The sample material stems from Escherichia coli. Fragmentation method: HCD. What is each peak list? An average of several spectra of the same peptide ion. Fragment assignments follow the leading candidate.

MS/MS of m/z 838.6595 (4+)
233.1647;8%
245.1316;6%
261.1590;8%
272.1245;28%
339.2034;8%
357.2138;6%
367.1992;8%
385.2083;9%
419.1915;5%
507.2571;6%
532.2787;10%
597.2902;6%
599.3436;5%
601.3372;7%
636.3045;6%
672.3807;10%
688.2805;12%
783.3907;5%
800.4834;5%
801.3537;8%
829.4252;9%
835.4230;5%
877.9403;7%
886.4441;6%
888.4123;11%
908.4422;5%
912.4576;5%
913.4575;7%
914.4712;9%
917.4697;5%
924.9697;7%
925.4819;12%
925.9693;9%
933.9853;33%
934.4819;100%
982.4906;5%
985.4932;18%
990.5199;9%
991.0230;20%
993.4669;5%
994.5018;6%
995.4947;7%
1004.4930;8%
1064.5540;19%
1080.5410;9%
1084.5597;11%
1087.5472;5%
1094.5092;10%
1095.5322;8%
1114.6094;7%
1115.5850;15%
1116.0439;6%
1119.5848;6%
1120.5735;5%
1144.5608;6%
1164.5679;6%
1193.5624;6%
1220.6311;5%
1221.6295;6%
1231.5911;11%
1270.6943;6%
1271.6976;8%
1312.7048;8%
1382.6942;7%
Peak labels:
ion	m/z
b3-H2O	339.2034
b3	357.2138
y5	507.2571
y6	636.3045
b18-H2O 2+	985.4932
y9	993.4669
b18 2+	994.5018
b10	1115.5850
b21 2+	1144.5608
Matches:
  DKLAAITDWTAEN[+0.9840]VHHAIQATADELEVGM[+15.9949]GK (0.60)
  none of these (0.40)